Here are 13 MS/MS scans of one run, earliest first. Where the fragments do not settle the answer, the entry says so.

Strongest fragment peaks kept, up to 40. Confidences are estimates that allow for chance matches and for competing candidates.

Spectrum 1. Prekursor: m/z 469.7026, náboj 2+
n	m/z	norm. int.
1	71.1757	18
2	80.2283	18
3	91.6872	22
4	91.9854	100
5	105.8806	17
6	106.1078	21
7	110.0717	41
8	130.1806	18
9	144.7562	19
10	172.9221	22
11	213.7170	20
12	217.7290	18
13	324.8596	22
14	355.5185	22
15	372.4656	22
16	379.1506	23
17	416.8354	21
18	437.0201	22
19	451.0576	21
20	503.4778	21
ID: ETTIDDTGS (confidence 0.60)
Fragment ions: 379.1506 is y4

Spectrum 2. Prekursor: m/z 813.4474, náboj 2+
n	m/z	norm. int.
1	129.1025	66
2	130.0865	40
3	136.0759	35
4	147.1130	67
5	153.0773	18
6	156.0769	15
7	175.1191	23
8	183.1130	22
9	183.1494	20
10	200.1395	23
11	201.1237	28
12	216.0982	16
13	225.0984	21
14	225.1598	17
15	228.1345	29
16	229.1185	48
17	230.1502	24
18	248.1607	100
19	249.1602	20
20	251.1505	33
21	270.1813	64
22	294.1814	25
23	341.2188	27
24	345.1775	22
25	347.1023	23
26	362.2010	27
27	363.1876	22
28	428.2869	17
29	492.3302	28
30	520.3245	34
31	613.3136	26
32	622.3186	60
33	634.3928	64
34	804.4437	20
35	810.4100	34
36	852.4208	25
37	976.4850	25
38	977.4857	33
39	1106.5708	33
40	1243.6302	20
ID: VGLLHSQNTSLIN(+0.98)TK (confidence 0.40); else VGLLHSQNTSLLN(+0.98)TK (confidence 0.40); else VGLLHSQ(+0.98)NTSLINTK (confidence 0.05)
Fragment ions under the best match: 147.1130 is y1, 248.1607 is y2, 363.1876 is y3, 1106.5708 is y10, 1243.6302 is y11, 622.3186 is y11^2, 270.1813 is b3, 520.3245 is b5, 130.0865 is y1-NH3, 230.1502 is y2-H2O, 345.1775 is y3-H2O, 613.3136 is y11-H2O^2, 129.1025 is a2, 492.3302 is a5, 804.4437 is precursor-H2O^2, 183.1130 is SL-H2O internal, 201.1237 is SL internal, 216.0982 is SQ internal, 225.0984 is HS internal, 229.1185 is IN(+0.98) internal, 251.1505 is LH internal

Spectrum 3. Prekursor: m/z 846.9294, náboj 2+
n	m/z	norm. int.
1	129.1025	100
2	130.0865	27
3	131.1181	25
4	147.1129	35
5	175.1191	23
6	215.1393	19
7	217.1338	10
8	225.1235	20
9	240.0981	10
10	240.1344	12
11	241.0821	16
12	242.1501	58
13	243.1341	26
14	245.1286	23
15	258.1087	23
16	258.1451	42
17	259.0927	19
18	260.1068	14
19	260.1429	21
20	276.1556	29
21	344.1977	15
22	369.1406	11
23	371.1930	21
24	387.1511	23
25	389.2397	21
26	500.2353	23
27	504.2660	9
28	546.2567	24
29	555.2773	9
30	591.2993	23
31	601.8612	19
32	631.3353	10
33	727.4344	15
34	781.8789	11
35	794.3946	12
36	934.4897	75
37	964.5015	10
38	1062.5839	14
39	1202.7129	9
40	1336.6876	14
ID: IQEQ(+0.98)MKPFVSDIEK (confidence 0.98)
Modified residues: deamidation on Q4; Molecular formula: C75H121N17O25S
Fragment ions: 147.1129 is y1, 276.1556 is y2, 389.2397 is y3, 504.2660 is y4, 591.2993 is y5, 934.4897 is y8, 1062.5839 is y9, 242.1501 is b2, 371.1930 is b3, 500.2353 is b4, 129.1025 is y1-H2O, 130.0865 is y1-NH3, 258.1451 is y2-H2O, 781.8789 is y13-NH3^2, 225.1235 is b2-NH3, 215.1393 is IE-CO internal, 217.1338 is PF-CO internal, 240.0981 is QE-H2O internal, 241.0821 is EQ(+0.98)-H2O internal, 243.1341 is IE internal, 245.1286 is PF internal, 258.1087 is QE internal, 259.0927 is EQ(+0.98) internal, 260.1429 is MK internal, 344.1977 is PFV internal, 369.1406 is QEQ(+0.98)-H2O internal, 387.1511 is QEQ(+0.98) internal, 546.2567 is PFVSD internal

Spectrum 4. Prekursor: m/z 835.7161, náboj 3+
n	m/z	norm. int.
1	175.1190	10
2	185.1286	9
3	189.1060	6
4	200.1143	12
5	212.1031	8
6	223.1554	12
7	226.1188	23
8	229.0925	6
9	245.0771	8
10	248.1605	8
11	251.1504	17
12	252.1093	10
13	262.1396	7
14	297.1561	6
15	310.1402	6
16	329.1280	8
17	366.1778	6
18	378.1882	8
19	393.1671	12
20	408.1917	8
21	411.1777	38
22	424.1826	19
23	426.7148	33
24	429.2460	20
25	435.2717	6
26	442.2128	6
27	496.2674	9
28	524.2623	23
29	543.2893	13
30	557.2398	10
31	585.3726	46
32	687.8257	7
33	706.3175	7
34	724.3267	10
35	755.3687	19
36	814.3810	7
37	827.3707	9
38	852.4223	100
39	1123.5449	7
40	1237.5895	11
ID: WSHIPQCIDENNCIPPDNPNAK (confidence 0.90)
Modified residues: none; Molecular formula: C107H161N31O35S2
Fragment ions: 429.2460 is y4, 543.2893 is y5, 755.3687 is y7, 378.1882 is y7^2, 852.4223 is y8, 426.7148 is y8^2, 411.1777 is b3, 524.2623 is b4, 393.1671 is b3-H2O, 496.2674 is a4, 212.1031 is NP internal, 223.1554 is HI-CO internal, 226.1188 is PQ internal, 229.0925 is NN internal, 245.0771 is DE internal, 251.1504 is HI internal, 310.1402 is PPD internal, 329.1280 is PQC internal, 424.1826 is PPDN internal, 442.2128 is IPQC internal, 557.2398 is PQCID internal

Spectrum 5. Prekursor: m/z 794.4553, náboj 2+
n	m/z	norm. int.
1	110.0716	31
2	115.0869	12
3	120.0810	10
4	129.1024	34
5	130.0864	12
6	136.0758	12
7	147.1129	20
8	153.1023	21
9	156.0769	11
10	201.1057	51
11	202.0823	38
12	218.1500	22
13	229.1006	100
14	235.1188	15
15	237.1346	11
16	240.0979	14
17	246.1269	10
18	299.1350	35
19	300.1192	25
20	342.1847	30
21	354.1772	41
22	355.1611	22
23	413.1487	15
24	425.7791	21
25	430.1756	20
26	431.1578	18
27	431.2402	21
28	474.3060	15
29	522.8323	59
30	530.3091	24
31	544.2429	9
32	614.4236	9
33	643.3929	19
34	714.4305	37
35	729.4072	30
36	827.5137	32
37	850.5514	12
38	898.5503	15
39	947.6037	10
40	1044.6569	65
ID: SN(+0.98)PMLPPHVVLAIAK (confidence 0.30); else SNPMLPPHVVLAIAK selected as M+1 (confidence 0.10)
The 1 Da shift has two readings: isotope or deamidation.
Fragment ions under the best match: 147.1129 is y1, 218.1500 is y2, 614.4236 is y6, 850.5514 is y8, 425.7791 is y8^2, 947.6037 is y9, 474.3060 is y9^2, 1044.6569 is y10, 522.8323 is y10^2, 300.1192 is b3, 431.1578 is b4, 544.2429 is b5, 129.1024 is y1-H2O, 130.0864 is y1-NH3, 413.1487 is b4-H2O, 342.1847 is PML internal, 431.2402 is PPHV internal, 530.3091 is PPHVV internal, 643.3929 is PPHVVL internal, 110.0716 is imm(H)

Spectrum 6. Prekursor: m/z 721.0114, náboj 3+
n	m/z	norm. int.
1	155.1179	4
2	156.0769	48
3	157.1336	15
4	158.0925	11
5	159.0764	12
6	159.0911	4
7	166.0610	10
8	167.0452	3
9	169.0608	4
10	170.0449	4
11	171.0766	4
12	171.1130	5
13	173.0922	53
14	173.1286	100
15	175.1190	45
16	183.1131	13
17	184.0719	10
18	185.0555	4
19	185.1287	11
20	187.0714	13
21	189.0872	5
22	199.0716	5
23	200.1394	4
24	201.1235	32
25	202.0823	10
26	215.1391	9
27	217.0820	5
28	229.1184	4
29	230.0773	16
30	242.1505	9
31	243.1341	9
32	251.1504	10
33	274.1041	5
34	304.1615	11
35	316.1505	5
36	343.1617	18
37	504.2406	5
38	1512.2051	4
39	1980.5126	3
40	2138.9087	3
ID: NDLALQVASEGESLNDAEER selected as M+1 (confidence 0.65)
Fragment ions: 175.1190 is y1, 304.1615 is y2, 504.2406 is y4, 230.0773 is b2, 343.1617 is b3, 158.0925 is y1-NH3, 202.0823 is a2, 274.1041 is SEG internal

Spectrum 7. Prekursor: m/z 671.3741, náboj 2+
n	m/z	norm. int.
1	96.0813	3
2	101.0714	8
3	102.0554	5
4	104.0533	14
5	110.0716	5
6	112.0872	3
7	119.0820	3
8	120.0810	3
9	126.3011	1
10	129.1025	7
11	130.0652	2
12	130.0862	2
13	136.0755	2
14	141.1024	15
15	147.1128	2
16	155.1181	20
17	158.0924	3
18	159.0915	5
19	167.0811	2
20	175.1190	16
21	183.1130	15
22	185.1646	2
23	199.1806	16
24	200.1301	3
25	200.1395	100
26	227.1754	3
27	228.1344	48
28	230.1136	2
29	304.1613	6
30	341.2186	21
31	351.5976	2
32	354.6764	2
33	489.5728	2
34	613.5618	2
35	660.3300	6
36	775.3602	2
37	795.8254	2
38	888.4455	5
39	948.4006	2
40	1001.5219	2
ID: NILILDQVQ(+0.98)ER (confidence 0.55); else NILILDQ(+0.98)VQER (confidence 0.40)
These differ only in where the modification sits.
Fragment ions under the best match: 175.1190 is y1, 304.1613 is y2, 660.3300 is y5, 775.3602 is y6, 888.4455 is y7, 1001.5219 is y8, 228.1344 is b2, 341.2186 is b3, 158.0924 is y1-NH3, 200.1395 is a2, 199.1806 is IL-CO internal, 227.1754 is IL internal, 101.0714 is imm(Q), 102.0554 is imm(E), 112.0872 is imm(R-NH3)

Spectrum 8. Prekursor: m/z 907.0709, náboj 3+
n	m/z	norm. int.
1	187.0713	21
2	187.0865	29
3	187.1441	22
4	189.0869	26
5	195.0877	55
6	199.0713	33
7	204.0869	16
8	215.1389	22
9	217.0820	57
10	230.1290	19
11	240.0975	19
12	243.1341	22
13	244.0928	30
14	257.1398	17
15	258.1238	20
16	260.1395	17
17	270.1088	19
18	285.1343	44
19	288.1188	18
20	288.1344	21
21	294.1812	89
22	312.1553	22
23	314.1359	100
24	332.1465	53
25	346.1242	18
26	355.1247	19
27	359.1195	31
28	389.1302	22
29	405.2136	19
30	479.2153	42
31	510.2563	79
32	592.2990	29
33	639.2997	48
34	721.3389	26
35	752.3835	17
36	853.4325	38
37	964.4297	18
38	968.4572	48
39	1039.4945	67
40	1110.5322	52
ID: GHHFLEQDAGN(+0.98)DTWAADTIESEFK (confidence 0.80); else GHHFLEQDAGNDTWAADTIESEFK selected as M+1 (confidence 0.05)
The 1 Da shift has two readings: isotope or deamidation.
Fragment ions under the best match: 294.1812 is y2, 510.2563 is y4, 639.2997 is y5, 752.3835 is y6, 853.4325 is y7, 968.4572 is y8, 1039.4945 is y9, 1110.5322 is y10, 195.0877 is b2, 332.1465 is b3, 479.2153 is b4, 592.2990 is b5, 721.3389 is b6, 964.4297 is b8, 405.2136 is y3-H2O, 314.1359 is b3-H2O, 187.0713 is DA internal, 187.1441 is TI-CO internal, 189.0869 is DT-CO internal, 199.0713 is DT-H2O internal, 215.1389 is TI internal, 217.0820 is DT internal, 230.1290 is WA-CO internal, 243.1341 is LE internal, 244.0928 is QD internal, 257.1398 is HF-CO internal, 258.1238 is WA internal, 260.1395 is TW-CO internal, 270.1088 is ADT-H2O internal, 285.1343 is HF internal, 288.1188 is ADT internal, 288.1344 is TW internal, 346.1242 is ESE internal, 359.1195 is DAGN(+0.98) internal, 389.1302 is GN(+0.98)DT internal

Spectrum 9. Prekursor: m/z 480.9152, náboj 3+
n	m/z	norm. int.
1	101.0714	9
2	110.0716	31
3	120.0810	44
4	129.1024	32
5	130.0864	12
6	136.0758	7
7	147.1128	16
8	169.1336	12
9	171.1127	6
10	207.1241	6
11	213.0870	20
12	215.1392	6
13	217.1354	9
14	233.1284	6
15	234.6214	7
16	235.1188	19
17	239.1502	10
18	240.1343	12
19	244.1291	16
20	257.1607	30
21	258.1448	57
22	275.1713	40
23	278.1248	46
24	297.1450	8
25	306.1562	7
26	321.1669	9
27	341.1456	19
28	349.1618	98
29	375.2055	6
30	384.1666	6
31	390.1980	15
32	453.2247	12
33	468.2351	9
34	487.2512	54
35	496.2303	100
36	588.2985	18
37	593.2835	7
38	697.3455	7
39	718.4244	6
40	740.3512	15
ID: (+43.01)-PHAFPFLTPDQK (confidence 0.85)
Modified residues: carbamylation on the N-terminus; Molecular formula: C68H97N17O18
Fragment ions: 147.1128 is y1, 275.1713 is y2, 390.1980 is y3, 487.2512 is y4, 244.1291 is y4^2, 588.2985 is y5, 278.1248 is b2, 349.1618 is b3, 496.2303 is b4, 593.2835 is b5, 297.1450 is b5^2, 740.3512 is b6, 129.1024 is y1-H2O, 130.0864 is y1-NH3, 257.1607 is y2-H2O, 258.1448 is y2-NH3, 321.1669 is a3, 468.2351 is a4, 213.0870 is PD internal, 215.1392 is LT internal, 341.1456 is PDQ internal, 453.2247 is HAFP internal, 101.0714 is imm(Q), 110.0716 is imm(H), 120.0810 is imm(F)

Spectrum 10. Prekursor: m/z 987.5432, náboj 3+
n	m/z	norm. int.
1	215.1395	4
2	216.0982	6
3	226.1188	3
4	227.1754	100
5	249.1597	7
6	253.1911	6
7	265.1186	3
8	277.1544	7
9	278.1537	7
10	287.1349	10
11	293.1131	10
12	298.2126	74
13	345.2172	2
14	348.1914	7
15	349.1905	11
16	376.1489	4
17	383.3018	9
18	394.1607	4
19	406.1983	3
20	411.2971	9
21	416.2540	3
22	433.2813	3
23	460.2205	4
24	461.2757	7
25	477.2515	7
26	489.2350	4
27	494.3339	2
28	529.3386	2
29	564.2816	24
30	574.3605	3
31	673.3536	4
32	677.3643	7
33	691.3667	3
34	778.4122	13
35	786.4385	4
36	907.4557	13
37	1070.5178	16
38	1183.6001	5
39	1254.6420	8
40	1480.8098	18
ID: unidentified

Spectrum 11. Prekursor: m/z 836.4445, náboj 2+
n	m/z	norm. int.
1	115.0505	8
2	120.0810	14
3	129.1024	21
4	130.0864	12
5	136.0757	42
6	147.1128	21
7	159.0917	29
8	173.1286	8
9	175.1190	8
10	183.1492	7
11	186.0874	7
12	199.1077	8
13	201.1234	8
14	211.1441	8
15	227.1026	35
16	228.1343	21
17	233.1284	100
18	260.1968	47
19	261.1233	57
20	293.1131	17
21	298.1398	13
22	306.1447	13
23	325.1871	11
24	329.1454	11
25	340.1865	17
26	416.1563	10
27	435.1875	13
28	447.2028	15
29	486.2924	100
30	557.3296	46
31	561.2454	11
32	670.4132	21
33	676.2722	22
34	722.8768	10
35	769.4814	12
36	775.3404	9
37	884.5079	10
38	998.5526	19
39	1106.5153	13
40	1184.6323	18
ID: (+43.01)-ALPYWNDVIAPEIK (confidence 0.85)
Modified residues: carbamylation on the N-terminus; Molecular formula: C79H118N18O22
Fragment ions: 147.1128 is y1, 260.1968 is y2, 486.2924 is y4, 557.3296 is y5, 670.4132 is y6, 769.4814 is y7, 884.5079 is y8, 998.5526 is y9, 1184.6323 is y10, 722.8768 is y12^2, 115.0505 is b1, 228.1343 is b2, 325.1871 is b3, 129.1024 is y1-H2O, 130.0864 is y1-NH3, 183.1492 is LP-CO internal, 199.1077 is PE-CO internal, 211.1441 is LP internal, 227.1026 is PE internal, 233.1284 is PY-CO internal, 261.1233 is PY internal, 298.1398 is APE internal, 329.1454 is NDV internal, 340.1865 is PEI internal, 416.1563 is WND internal, 447.2028 is PYW internal, 561.2454 is PYWN internal, 676.2722 is PYWND internal, 775.3404 is PYWNDV internal, 136.0757 is imm(Y), 159.0917 is imm(W)

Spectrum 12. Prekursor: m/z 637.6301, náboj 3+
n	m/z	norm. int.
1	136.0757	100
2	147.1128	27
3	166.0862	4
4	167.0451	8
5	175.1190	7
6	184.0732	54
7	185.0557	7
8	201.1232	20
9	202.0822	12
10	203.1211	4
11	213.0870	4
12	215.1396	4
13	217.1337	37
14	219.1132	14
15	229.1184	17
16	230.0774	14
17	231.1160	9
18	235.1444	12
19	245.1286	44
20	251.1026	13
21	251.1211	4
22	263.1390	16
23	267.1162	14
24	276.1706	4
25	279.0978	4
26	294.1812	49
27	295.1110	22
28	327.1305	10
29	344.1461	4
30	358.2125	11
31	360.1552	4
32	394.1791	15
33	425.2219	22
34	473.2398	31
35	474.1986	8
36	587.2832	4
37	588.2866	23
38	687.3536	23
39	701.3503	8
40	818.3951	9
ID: NDPFIDLDYMVYMFK (confidence 0.99)
Modified residues: none; Molecular formula: C90H127N17O25S2; Cleavage: one end was not made by the enzyme
Fragment ions: 147.1128 is y1, 294.1812 is y2, 425.2219 is y3, 588.2866 is y4, 687.3536 is y5, 818.3951 is y6, 230.0774 is b2, 327.1305 is b3, 474.1986 is b4, 587.2832 is b5, 276.1706 is y2-H2O, 202.0822 is a2, 201.1232 is ID-CO internal, 203.1211 is MV-CO internal, 213.0870 is DP internal, 217.1337 is PF-CO internal, 229.1184 is ID internal, 231.1160 is MV internal, 235.1444 is VY-CO internal, 245.1286 is PF internal, 251.1026 is DY-CO internal, 263.1390 is VY internal, 267.1162 is YM-CO internal, 279.0978 is DY internal, 295.1110 is YM internal, 344.1461 is DLD internal, 358.2125 is PFI internal, 360.1552 is DPF internal, 394.1791 is YMV internal, 473.2398 is DPFI internal, 701.3503 is PFIDLD internal, 136.0757 is imm(Y)

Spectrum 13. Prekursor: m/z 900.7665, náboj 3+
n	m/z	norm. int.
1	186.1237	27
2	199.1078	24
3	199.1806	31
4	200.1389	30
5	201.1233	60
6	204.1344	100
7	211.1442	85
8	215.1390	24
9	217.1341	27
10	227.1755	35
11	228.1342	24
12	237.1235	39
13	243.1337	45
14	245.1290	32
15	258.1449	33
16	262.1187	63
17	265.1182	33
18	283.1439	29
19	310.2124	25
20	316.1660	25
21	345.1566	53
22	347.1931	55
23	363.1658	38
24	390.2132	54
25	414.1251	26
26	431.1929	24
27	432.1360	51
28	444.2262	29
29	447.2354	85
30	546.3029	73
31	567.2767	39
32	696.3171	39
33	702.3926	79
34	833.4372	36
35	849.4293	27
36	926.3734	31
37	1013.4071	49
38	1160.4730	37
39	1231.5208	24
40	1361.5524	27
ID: GDDGSPLVTYYGTTYFLM(+15.99)GVVGWGK selected as M+1 (confidence 0.90)
Modified residues: oxidation on M18; Molecular formula: C125H179N27O38S
Fragment ions: 204.1344 is y2, 390.2132 is y3, 447.2354 is y4, 546.3029 is y5, 702.3926 is y7, 849.4293 is y8, 432.1360 is b5, 186.1237 is y2-H2O, 414.1251 is b5-H2O, 310.2124 is PLV internal

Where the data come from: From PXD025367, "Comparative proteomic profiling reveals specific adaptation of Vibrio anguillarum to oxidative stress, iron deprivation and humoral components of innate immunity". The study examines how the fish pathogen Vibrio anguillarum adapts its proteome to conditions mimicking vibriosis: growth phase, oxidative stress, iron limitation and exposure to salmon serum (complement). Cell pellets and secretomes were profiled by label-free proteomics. The sample: organism: Vibrio anguillarum. Proteins were proteolysed with trypsin. Peptides were fragmented with HCD and the spectra were recorded on Q Exactive.